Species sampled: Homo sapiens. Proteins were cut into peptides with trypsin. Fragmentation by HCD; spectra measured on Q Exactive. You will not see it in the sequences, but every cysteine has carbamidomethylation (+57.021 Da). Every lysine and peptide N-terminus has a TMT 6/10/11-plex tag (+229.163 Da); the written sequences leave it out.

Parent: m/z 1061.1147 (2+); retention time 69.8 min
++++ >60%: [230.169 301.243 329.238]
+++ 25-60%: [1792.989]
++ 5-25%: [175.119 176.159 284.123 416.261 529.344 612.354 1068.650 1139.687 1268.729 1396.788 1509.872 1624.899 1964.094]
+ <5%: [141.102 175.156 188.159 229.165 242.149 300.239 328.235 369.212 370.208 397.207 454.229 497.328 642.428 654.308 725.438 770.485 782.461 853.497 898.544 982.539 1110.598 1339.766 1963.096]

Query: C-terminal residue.
R, arginine.

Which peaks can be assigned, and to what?
175.119: y1
230.169: cleaved tag
242.149: internal LQ
284.123: internal PAD
301.243: a1
329.238: b1
370.208: internal LQQ
397.207: internal PADL
416.261: y4
454.229: internal PADLG
497.328: b3
529.344: y5
612.354: b4
642.428: y6
725.438: b5
770.485: y7
782.461: b6
853.497: b7
898.544: y8
982.539: b8
1068.650: y10
1110.598: b10
1139.687: y11
1268.729: y12
1339.766: y13
1396.788: y14
1509.872: y15
1624.899: y16
1792.989: y18

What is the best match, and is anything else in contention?
VPADLGAEAGLQQLLGALR, almost certain, 99%

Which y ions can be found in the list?
y1, y4, y5, y6, y7, y8, y10, y11, y12, y13, y14, y15, y16 and y18.